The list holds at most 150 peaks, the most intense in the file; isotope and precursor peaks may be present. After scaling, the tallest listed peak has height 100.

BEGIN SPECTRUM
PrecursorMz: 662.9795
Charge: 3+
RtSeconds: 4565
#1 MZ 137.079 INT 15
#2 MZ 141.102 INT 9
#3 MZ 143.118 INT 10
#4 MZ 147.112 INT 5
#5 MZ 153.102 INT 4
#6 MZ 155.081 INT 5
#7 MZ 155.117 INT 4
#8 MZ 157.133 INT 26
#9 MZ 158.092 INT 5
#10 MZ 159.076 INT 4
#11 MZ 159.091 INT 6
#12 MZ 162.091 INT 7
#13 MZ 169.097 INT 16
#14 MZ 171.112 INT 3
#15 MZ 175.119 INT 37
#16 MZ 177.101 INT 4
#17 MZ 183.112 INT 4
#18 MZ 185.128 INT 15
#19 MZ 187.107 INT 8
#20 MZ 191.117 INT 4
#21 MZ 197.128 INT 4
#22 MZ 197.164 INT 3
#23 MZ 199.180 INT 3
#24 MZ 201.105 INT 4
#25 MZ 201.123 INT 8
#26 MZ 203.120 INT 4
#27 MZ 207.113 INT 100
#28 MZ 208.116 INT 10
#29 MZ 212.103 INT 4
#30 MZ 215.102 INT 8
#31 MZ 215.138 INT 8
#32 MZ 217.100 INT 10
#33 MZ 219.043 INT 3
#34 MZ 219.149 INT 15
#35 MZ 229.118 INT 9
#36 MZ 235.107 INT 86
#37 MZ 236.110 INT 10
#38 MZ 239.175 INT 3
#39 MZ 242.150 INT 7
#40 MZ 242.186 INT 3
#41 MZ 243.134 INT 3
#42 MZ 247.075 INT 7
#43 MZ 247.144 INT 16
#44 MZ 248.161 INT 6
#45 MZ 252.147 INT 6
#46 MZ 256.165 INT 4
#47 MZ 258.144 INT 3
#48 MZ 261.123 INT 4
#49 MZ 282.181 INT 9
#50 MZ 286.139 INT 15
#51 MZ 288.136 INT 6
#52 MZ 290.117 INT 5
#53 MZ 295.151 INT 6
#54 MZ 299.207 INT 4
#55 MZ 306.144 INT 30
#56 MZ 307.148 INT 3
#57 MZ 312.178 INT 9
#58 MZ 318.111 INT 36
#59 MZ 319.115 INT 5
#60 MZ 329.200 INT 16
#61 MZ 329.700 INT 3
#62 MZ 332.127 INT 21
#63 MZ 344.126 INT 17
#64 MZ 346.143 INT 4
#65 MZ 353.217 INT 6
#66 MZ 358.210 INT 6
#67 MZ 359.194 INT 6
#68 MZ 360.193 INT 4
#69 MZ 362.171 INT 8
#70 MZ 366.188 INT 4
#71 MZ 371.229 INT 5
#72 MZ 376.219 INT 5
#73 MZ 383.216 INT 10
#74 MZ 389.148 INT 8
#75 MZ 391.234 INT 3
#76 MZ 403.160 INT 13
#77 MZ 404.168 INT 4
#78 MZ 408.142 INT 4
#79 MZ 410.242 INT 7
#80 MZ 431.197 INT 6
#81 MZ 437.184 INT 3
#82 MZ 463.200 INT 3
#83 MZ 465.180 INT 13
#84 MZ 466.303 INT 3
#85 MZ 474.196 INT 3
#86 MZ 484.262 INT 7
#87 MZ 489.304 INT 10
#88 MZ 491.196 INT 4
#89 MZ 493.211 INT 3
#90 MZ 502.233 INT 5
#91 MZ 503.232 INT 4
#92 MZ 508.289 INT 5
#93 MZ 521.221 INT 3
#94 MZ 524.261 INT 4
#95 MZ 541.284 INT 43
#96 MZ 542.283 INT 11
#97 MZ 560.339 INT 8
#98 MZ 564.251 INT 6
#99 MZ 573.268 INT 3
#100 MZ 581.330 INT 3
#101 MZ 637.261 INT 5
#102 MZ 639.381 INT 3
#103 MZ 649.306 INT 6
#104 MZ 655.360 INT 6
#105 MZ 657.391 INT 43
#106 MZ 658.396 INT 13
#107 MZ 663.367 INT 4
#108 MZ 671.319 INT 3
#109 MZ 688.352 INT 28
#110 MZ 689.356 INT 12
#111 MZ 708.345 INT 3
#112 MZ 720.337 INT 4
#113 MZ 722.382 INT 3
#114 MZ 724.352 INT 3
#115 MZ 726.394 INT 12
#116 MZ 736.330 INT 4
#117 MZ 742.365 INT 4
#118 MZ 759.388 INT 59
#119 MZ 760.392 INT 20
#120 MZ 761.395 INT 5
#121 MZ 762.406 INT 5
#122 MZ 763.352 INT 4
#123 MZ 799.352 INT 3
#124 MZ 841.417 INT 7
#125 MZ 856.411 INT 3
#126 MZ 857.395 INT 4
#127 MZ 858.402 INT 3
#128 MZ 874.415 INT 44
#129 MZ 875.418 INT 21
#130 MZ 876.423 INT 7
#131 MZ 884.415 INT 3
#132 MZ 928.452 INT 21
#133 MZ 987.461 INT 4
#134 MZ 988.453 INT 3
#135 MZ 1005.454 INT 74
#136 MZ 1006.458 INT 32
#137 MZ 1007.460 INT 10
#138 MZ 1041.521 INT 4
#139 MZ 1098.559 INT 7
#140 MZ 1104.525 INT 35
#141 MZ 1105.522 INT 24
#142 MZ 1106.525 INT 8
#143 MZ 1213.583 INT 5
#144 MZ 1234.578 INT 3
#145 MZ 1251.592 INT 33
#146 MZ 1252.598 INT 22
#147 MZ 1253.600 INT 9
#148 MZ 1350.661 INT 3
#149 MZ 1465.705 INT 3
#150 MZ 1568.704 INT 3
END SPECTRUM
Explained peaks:
  175.119 y1
  312.178 y2
  383.216 y3
  484.262 y4
  541.284 y5
  688.352 y6
  759.388 y7
  874.415 y8
  1005.454 y9
  1104.525 y10
  1251.592 y11
  1350.661 y12
  1568.704 y14
  235.107 b2
  306.144 b3
  637.261 b6
  736.330 b7
  158.092 y1-NH3
  295.151 y2-NH3
  366.188 y3-NH3
  524.261 y5-NH3
  671.319 y6-NH3
  742.365 y7-NH3
  856.411 y8-H2O
  857.395 y8-NH3
  288.136 b3-H2O
  207.113 a2
  157.133 int AL-CO
  159.076 int GT
  185.128 int AL
  187.107 int DV-CO
  215.102 int DV
  217.100 int LC
  219.043 int CD
  219.149 int VF-CO
  247.075 int MD
  247.144 int VF
  256.165 int AAL
  318.111 int CDV
  332.127 int LCD
  346.143 int VMD
  362.171 int DVF
  431.197 int LCDV
  465.180 int CDVF
  493.211 int FVMD
  208.116 a2 isotope
  236.110 b2 isotope
  307.148 b3 isotope
  319.115 int CDV isotope
  542.283 y5 isotope
  689.356 y6 isotope
  760.392 y7 isotope
  761.395 y7 2nd isotope
  858.402 y8-NH3 isotope
  875.418 y8 isotope
  876.423 y8 2nd isotope
  1006.458 y9 isotope
  1007.460 y9 2nd isotope
  1105.522 y10 isotope
  1106.525 y10 2nd isotope
  1252.598 y11 isotope
  1253.600 y11 2nd isotope
Plausible peptides: {"YAALCDVFVMDAFGTAHR": 0.99}
Formula: C89H131N23O25S2
Theoretical neutral mass: 1985.9128 Da
Share of listed intensity explained: 66%
Backbone bonds with an ion: 15 of 17
Protein match: Phosphoglycerate kinase (pgk, Q8XD03)
Residues: 129-146
Measured neutral mass: 1985.917 Da
Order not fixed by the main ion series: Y1-A2, C5-D6

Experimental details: Derived from Escherichia coli. The proteins had been digested by trypsin. These are HCD spectra acquired on Q Exactive.